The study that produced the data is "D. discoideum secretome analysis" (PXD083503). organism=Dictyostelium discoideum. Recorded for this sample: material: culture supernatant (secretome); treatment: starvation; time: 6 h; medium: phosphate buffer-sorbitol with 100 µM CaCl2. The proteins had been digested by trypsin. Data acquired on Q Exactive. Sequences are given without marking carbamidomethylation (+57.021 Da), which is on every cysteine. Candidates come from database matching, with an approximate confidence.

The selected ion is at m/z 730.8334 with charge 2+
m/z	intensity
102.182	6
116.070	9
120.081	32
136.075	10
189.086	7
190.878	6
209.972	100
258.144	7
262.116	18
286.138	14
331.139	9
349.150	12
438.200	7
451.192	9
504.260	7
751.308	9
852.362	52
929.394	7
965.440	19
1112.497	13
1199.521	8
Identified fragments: y(5)+ at 504.26; y(7)+ at 751.31; y(8)+ at 852.36; y(9)+ at 965.44; y(10)+ at 1112.50; b(2)+ at 262.12; b(3)+ at 349.15; b(11)+ at 1199.52; b(3)-H2O+ at 331.14; imm F at 120.08
Top candidate: FNSFITCSNAGSR
Confidence in the match: firm, 99%
Modifications: only the fixed ones
Formula: C61H93N19O21S
Share of listed intensity explained: 50%
Bonds covered: 7 of 12
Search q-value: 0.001
Source protein: SCP domain-containing protein (DDB_G0292288, Q54DG5)
Position in protein: 116-128
Observed mass: 1459.652 Da